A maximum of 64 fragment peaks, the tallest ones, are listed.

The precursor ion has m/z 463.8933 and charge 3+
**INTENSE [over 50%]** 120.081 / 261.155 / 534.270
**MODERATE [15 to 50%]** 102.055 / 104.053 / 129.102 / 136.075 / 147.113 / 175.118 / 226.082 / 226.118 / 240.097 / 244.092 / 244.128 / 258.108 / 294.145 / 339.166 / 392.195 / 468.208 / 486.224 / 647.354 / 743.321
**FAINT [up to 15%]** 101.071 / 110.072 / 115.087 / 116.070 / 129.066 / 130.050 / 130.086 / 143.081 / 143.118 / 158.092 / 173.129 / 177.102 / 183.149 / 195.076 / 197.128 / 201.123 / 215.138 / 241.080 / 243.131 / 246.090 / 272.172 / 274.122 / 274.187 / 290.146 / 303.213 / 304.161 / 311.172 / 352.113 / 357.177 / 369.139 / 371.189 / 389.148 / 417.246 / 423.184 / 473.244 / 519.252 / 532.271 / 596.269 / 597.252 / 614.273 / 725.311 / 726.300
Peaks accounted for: 101.07 [Q immonium], 102.06 [a1], 104.05 [M immonium], 115.09 [internal-AA-28], 129.10 [y1-18], 130.09 [y1-17], 143.08 [internal-AA], 147.11 [y1], 226.08 [b2-18], 240.10 [internal-EQ-18], 244.09 [b2], 244.13 [y2-17], 246.09 [internal-MN], 258.11 [internal-EQ], 261.16 [y2], 274.12 [internal-AAM], 339.17 [b3-18], 357.18 [b3], 371.19 [internal-LEQ], 392.20 [y3], 468.21 [b4-18], 486.22 [b4], 534.27 [y5], 596.27 [b5-18], 597.25 [b5-17], 614.27 [b5], 647.35 [y6], 725.31 [b6-18], 726.30 [b6-17], 743.32 [b6]
Sequence: ENLEQEIAAMNK
Assignment confidence: 99%
Calculated monoisotopic mass: 1388.6606 Da
Source protein: Mitofusin-2 (MFN2, O95140)
Protein positions: 708-719
Order not fixed by the main ion series: E1-N2

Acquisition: Sampled organism(s): Homo sapiens. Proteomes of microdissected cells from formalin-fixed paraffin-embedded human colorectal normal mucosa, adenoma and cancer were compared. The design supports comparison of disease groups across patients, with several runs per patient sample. Sample details: material: colorectal tissue, microdissected cells (FFPE); clinical group: adenoma. Digestion: trypsin. Fragmentation mode: HCD.